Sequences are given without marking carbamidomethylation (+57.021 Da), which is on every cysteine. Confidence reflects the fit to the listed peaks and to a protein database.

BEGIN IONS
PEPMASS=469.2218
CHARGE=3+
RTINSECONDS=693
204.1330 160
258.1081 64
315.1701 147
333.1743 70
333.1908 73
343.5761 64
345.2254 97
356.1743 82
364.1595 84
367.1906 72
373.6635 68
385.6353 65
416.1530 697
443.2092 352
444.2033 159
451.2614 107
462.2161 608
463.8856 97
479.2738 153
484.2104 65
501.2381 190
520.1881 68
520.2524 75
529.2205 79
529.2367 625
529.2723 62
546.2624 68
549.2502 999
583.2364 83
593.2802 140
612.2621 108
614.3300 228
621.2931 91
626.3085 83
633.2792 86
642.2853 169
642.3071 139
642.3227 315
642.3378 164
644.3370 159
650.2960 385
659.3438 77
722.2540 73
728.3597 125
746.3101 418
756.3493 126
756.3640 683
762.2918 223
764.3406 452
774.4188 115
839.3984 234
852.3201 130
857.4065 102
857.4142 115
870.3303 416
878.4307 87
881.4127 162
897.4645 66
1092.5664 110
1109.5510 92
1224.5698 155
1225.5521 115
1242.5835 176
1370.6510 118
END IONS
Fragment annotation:
  204.13 y2
  315.17 y3-H2O
  333.17 y3
  373.66 y7-H2O 2+
  416.15 b3
  444.20 y4-H2O
  462.22 y4
  529.24 b4
  549.25 y5
  614.33 a5
  633.28 y6-NH3
  642.32 b5
  650.30 y6
  756.36 b6
  764.34 y7
  839.40 b7-H2O
  857.41 b7
  1109.55 y10-H2O
  1224.57 y11-H2O
  1225.55 y11-NH3
  1242.58 y11
Match: YDHLINTSEEGK (0.99)
PTMs: none; Chemical formula: C60H92N16O23; Monoisotopic mass: 1404.6521 Da; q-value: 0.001; Precursor neutral mass: 1404.644 Da; Stretches of unproven order: D2-H3, G11-K12

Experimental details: Digestion protease: trypsin. The spectra come from autoflex, and fragmentation was by CID.